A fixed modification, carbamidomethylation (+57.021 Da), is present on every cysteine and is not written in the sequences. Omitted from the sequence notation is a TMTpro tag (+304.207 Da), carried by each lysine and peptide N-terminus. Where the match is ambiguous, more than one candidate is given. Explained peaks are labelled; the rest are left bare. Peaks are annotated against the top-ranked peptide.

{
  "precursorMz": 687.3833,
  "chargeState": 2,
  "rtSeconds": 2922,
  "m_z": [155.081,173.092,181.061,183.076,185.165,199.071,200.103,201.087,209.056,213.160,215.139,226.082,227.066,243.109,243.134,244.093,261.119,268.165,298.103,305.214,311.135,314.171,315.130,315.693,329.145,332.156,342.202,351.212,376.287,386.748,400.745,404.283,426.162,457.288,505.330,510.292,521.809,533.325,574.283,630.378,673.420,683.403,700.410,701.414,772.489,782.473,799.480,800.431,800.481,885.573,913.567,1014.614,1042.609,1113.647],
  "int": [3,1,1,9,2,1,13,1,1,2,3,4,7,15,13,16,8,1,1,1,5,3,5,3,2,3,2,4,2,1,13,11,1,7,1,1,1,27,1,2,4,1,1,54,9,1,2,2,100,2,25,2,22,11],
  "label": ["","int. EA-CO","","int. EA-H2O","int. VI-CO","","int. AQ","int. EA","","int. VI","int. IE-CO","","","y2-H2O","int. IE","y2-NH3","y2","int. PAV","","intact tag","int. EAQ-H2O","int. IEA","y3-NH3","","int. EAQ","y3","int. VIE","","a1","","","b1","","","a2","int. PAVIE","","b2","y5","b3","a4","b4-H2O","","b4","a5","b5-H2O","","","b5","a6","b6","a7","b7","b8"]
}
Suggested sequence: VEPAVIEAQN 0.99
Chemical formula: C54[13C]7H101N13[15N]2O20; Calculated mass: 1372.7523 Da; Mass error: -0.2 ppm; Share of listed intensity explained: 87%; Organism: Mus musculus; Neutral mass: 1372.752 Da; Cleavage: one end was not made by the enzyme; Order not fixed by the main ion series: Q9-N10

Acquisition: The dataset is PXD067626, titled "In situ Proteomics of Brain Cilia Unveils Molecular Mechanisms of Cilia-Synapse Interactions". The sample was sourced from Mus musculus. Sample details: extract: streptavidin-enriched biotinylated proteins; fraction: fraction 2. Peptides were generated by digestion with trypsin. Which fragmentation method? HCD.